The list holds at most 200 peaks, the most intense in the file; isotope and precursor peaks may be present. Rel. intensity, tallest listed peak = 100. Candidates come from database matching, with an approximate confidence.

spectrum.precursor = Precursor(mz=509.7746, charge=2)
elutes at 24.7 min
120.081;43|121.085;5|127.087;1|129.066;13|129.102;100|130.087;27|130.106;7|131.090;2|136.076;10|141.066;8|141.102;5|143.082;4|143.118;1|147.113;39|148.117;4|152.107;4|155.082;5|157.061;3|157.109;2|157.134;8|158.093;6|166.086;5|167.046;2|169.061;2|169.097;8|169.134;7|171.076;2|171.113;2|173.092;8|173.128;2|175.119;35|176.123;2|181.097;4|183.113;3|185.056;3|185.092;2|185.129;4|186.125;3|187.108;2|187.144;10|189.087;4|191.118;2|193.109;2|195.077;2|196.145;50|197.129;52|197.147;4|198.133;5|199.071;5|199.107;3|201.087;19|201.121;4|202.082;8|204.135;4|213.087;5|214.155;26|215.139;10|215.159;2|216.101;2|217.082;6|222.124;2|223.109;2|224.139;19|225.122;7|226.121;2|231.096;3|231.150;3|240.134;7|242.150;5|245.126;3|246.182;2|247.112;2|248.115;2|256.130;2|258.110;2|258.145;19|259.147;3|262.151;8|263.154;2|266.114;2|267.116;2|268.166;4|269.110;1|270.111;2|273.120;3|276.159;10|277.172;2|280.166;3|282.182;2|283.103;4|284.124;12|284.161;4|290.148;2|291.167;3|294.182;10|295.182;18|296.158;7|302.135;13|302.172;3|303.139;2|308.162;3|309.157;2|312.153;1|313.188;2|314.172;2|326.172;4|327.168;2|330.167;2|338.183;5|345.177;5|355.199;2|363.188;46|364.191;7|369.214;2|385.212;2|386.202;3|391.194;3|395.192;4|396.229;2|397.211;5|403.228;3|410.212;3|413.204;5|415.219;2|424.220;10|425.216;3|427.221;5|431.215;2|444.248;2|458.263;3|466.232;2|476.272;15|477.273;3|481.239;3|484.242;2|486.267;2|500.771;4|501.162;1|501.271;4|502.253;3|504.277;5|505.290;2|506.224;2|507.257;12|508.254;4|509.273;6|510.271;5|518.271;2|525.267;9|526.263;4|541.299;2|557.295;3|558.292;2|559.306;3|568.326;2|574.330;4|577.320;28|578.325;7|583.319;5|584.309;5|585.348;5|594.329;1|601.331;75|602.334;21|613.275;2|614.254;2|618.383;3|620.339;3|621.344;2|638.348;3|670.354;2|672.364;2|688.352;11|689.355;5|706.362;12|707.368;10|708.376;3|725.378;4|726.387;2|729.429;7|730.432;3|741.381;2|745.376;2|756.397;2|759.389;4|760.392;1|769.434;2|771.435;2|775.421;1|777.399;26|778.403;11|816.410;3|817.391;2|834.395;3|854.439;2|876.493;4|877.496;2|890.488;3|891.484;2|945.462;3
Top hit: QLAETLSEK (prob. 0.99)
PTMs: none; Elemental formula: C43H75N11O17; Monoisotopic mass: 1017.5342 Da; Precursor error: +0.4 ppm; Bonds covered: 8 of 8; Source protein: Glutaredoxin (grxA, B4ET14); Residues: 19-27; Taxon: Proteus mirabilis; Precursor neutral mass: 1017.535 Da; Order not fixed by the main ion series: none
Fragment ions:
| m/z | ion |
|---|---|
| 147.113 | y(1) |
| 276.159 | y(2) |
| 363.188 | y(3) |
| 476.272 | y(4) |
| 577.320 | y(5) |
| 706.362 | y(6) |
| 777.399 | y(7) |
| 890.488 | y(8) |
| 242.150 | b(2) |
| 313.188 | b(3) |
| 129.102 | y(1)-H2O |
| 130.087 | y(1)-NH3 |
| 258.145 | y(2)-H2O |
| 345.177 | y(3)-H2O |
| 458.263 | y(4)-H2O |
| 559.306 | y(5)-H2O |
| 688.352 | y(6)-H2O |
| 759.389 | y(7)-H2O |
| 224.139 | b(2)-H2O |
| 225.122 | b(2)-NH3 |
| 296.158 | b(3)-NH3 |
| 424.220 | b(4)-H2O |
| 525.267 | b(5)-H2O |
| 638.348 | b(6)-H2O |
| 725.378 | b(7)-H2O |
| 214.155 | a(2) |
| 500.771 | p-H2O^2+ |
| 284.124 | int(AET-H2O) |
| 284.161 | int(TLS-H2O) |
| 302.135 | int(AET) |
| 302.172 | int(TLS) |
| 312.153 | int(LSE-H2O) |
| 314.172 | int(LAE) |
| 330.167 | int(LSE) |
| 415.219 | int(LAET) |
| 431.215 | int(ETLS) |
| 130.106 | y(1)-H2O iso1 |
| 131.090 | y(1)-NH3 iso1 |
| 148.117 | y(1) iso1 |
| 215.159 | a(2) iso1 |
| 259.147 | y(2)-H2O iso1 |
| 303.139 | int(AET) iso1 |
| 364.191 | y(3) iso1 |
| 477.273 | y(4) iso1 |
| 501.271 | p-H2O^2+ iso1 |
| 578.325 | y(5) iso1 |
| 689.355 | y(6)-H2O iso1 |
| 707.368 | y(6) iso1 |
| 708.376 | y(6) iso2 |
| 726.387 | b(7)-H2O iso1 |
| 760.392 | y(7)-H2O iso1 |
| 778.403 | y(7) iso1 |
Apparently also in the isolation window: AAFKPTLDR, 2+, precursor 509.79. Ions: b(2) 143.082, y(1) 175.119, b(3) 290.148, y(3) 403.228, y(4) 504.277, y(5) 601.331, b(7) 729.429, y(7) 876.493

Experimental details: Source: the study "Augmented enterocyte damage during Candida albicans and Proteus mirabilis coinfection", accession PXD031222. Species in the dataset: Candida albicans and Proteus mirabilis HI4320. Recorded for this sample: strain: HI4320; medium: KBM cell culture medium; treatment: none (unconditioned medium); time: 5 h. Digestion: trypsin. Source instrument: Q Exactive HF.